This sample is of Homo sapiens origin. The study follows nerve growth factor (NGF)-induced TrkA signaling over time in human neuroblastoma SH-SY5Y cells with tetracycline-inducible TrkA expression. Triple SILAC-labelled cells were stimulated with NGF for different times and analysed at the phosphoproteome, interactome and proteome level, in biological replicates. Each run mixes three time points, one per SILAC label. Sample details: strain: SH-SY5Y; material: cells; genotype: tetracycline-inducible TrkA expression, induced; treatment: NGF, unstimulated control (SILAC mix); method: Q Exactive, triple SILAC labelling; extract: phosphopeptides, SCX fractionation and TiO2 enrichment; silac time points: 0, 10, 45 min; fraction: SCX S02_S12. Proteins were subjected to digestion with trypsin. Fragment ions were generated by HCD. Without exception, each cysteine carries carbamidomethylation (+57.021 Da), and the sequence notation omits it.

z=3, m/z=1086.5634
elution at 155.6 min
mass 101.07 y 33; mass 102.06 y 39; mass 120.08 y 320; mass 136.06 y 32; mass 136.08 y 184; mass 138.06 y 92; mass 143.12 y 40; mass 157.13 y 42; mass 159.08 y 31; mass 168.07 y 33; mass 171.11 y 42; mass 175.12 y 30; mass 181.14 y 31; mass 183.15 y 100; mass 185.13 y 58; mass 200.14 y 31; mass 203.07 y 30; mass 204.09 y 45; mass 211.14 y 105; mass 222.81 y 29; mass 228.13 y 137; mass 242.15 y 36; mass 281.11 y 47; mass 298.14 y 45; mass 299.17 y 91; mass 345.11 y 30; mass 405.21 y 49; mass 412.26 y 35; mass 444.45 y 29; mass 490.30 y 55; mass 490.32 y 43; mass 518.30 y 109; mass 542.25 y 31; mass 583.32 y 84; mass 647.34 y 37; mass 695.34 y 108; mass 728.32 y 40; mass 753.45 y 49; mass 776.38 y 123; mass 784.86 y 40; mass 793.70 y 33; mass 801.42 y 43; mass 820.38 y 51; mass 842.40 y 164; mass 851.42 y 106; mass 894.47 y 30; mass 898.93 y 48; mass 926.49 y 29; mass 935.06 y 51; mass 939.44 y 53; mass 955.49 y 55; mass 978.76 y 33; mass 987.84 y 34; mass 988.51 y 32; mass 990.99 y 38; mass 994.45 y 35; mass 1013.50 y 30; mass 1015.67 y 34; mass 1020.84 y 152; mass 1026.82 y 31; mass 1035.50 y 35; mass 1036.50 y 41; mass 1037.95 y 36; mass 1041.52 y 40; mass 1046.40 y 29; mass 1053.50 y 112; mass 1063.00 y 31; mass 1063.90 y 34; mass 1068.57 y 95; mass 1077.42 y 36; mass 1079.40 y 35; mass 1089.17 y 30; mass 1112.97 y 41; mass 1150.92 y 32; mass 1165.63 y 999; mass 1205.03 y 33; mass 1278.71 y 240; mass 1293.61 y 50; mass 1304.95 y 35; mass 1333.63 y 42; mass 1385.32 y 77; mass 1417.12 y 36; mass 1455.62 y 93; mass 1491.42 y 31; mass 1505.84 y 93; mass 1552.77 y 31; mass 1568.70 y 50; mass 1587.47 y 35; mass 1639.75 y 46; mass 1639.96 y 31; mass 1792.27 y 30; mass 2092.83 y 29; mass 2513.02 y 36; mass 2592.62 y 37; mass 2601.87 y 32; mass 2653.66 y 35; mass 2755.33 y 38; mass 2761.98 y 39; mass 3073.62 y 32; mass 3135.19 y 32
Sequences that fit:
  ALYGLEEYDTQDGIAINLLPLLFSQDFAK, probability 99%
PTMs: none
Calculated monoisotopic mass: 3256.6544 Da
Cleavages seen: 16 of 28
Precursor neutral mass: 3256.668 Da
Residues the ladder does not order: A1-L2, Y3-G4, D9-G13, N17-L18, S24-K29
Assignments: 695.34 y(6) | 842.40 y(7) | 955.49 y(8) | 1068.57 y(9) | 1165.63 y(10) | 583.32 y(10)^2 | 1278.71 y(11) | 1505.84 y(13) | 185.13 b(2) | 405.21 b(4) | 518.30 b(5) | 647.34 b(6) | 776.38 b(7) | 939.44 b(8) | 1455.62 b(13) | 1568.70 b(14) | 1639.75 b(15) | 200.14 y(2)-H2O | 157.13 a(2) | 490.30 a(5) | 143.12 GL-CO internal | 171.11 GL internal | 183.15 LP-CO internal | 211.14 LP internal | 228.13 IN internal | 242.15 GIA internal | 299.17 AIN internal | 412.26 IAIN internal | 101.07 imm(Q) | 102.06 imm(E) | 120.08 imm(F) | 136.08 imm(Y)